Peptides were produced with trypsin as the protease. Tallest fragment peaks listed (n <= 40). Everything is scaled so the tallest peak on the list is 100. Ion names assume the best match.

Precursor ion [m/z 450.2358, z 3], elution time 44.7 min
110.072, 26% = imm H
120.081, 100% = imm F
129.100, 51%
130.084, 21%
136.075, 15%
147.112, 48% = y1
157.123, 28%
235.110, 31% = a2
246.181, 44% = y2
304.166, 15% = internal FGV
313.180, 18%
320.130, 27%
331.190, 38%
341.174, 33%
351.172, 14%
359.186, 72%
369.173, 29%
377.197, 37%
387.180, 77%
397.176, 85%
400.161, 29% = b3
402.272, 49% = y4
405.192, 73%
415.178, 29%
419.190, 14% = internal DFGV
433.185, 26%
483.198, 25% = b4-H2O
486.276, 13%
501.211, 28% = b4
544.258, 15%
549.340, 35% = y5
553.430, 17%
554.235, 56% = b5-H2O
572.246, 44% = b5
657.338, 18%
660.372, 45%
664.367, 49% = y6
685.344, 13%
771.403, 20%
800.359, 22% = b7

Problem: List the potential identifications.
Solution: {"DFHTAIDFGVVK": "99%"}

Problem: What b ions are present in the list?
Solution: b3, b4, b5 and b7.